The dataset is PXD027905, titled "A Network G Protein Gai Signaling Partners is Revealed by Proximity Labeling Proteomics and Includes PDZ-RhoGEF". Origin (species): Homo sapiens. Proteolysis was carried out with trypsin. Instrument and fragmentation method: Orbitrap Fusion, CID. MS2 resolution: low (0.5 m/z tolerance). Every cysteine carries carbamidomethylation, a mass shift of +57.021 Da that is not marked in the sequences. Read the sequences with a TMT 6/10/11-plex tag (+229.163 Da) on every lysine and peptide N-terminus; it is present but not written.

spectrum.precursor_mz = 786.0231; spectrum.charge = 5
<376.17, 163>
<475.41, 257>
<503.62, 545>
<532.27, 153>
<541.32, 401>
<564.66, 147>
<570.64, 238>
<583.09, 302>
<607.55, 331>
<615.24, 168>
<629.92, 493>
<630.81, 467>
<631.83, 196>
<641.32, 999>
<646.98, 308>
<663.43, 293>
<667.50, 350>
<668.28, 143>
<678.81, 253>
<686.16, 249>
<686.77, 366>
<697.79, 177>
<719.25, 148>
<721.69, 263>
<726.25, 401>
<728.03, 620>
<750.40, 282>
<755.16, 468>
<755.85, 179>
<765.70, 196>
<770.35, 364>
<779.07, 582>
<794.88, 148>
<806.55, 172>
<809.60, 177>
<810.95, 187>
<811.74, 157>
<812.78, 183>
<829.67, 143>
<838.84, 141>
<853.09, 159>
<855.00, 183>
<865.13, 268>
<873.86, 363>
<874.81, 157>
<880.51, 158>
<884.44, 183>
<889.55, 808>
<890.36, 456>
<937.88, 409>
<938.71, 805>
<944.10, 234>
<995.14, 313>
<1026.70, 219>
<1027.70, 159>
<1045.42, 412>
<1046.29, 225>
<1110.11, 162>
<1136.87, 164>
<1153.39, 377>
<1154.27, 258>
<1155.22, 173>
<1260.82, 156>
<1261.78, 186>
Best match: ERQEEQSAAIHISETLEQKPHFESSTVK
Confidence: 0.99
Competing matches: none in contention
PTMs: only the fixed ones
Molecular formula: C162[13C]12H280N43[15N]3O56
Theoretical neutral mass: 3925.0790 Da
Bond coverage: 12 of 27
Source protein: Band 4.1-like protein 3 (EPB41L3, Q9Y2J2)
Observed mass: 3925.079 Da
Residues the ladder does not order: E1-A9, I10-H11, T15-E17, P20-E23, S25-T26
Fragment matches: 376.17 = y1, 475.41 = y2, 663.43 = y4, 750.40 = y5, 1260.82 = y9, 809.60 = y10++, 1045.42 = y14++, 1153.39 = y16++, 629.92 = b9++, 755.16 = b11++, 855.00 = b13++, 728.03 = b17+++, 889.55 = b19+++, 615.24 = a3, 884.44 = b5-NH3 or y19-H2O+++, 937.88 = y21+++ or y12++, 1026.70 = y7 or b16++